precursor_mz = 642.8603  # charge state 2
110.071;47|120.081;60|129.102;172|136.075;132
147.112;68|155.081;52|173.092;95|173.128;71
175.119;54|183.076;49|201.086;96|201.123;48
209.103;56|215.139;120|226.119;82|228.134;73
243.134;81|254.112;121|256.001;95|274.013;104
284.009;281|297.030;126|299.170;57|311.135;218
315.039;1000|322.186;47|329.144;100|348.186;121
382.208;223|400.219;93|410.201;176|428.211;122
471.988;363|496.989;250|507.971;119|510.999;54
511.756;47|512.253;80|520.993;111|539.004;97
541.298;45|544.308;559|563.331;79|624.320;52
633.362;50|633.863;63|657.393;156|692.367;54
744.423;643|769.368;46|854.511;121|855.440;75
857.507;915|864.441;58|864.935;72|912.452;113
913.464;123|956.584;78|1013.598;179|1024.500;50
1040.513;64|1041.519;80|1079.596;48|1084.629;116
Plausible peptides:
- Q[+0.9840]AAGVISLPVGGSK (0.99)
PTMs: deamidation on Q1
Bonds covered: 9 of 13
From protein: Putative RNA-binding protein 15B (RBM15B, Q8NDT2)
Precursor neutral mass: 1283.706 Da
Interpreted peaks:
ion	m/z
y1	147.112
y4	348.186
y6	544.308
y7	657.393
y8	744.423
y9	857.507
y10	956.584
y11	1013.598
y12	1084.629
b2	201.086
b4	329.144
b5	428.211
b6	541.298
y1-H2O	129.102
b2-H2O	183.076
b3-H2O	254.112
b4-H2O	311.135
b5-H2O	410.201
a2	173.092
a5	400.219
int. IS-CO	173.128
int. IS	201.123
int. AGV	228.134
int. AAGV	299.170

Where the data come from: The material is from Homo sapiens. Enzymatic digestion was performed using trypsin. Precursors were fragmented using HCD.